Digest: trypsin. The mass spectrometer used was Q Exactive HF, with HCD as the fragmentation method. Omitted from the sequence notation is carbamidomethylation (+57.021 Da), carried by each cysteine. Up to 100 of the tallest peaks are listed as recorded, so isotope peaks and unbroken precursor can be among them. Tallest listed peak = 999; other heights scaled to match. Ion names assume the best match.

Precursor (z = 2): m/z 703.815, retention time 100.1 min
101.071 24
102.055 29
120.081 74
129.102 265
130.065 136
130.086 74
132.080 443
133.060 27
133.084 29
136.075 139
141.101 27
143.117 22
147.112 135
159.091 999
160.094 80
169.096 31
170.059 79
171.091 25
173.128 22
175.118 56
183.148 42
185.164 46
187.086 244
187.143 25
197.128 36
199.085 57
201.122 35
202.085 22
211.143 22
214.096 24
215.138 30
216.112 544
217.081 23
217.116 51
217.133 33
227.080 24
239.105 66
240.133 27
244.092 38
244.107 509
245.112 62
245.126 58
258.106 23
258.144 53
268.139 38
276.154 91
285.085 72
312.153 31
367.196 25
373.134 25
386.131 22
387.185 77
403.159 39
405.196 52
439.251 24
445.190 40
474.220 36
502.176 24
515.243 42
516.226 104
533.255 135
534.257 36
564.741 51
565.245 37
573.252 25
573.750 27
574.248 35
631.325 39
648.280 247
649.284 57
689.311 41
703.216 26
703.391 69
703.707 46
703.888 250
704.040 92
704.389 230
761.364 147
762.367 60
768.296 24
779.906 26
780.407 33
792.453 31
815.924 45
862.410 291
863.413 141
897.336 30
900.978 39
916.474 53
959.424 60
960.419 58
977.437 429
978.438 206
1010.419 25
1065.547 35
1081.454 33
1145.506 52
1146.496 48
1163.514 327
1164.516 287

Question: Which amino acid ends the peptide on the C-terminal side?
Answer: That is lysine (K).

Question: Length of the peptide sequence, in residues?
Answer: Length: 11 residues.

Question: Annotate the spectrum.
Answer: 147.11 [y1 +K], 276.15 [y2 +E], 405.20 [y3 +E], 533.26 [y4 +Q], 648.28 [y5 +D], 761.36 [y6 +L], 862.41 [y7 +T], 977.44 [y8 +D], 1163.51 [y9 +W], 244.11 [b2 +GW], 129.10 [y1-H2O], 130.09 [y1-NH3], 258.14 [y2-H2O], 387.19 [y3-H2O], 515.24 [y4-H2O], 516.23 [y4-NH3], 959.42 [y8-H2O], 1145.51 [y9-H2O], 1146.50 [y9-NH3], 573.25 [y9-H2O++], 573.75 [y9-NH3++], 216.11 [a2], 187.14 [TL-CO internal], 197.13 [TL-H2O internal], 215.14 [TL internal], 217.08 [DT internal], 244.09 [DQ internal], 258.11 [QE internal], 373.13 [DQE internal], 403.16 [WDT internal], 445.19 [DTLD internal], 502.18 [DQEE internal], 101.07 [Imm-Q], 102.06 [Imm-E], 159.09 [Imm-W], 160.09 [Imm-W iso1], 217.12 [a2 iso1], 245.11 [b2 iso1], 534.26 [y4 iso1], 574.25 [y9-NH3++ iso1], 649.28 [y5 iso1], 762.37 [y6 iso1], 863.41 [y7 iso1], 978.44 [y8 iso1], 1164.52 [y9 iso1]

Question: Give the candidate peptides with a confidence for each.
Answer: GWWDTLDQEEK
Conf.: almost certain
Other candidates: n/a

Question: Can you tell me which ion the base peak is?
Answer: Identity of m/z 159.091: Imm-W - the immonium ion of tryptophan.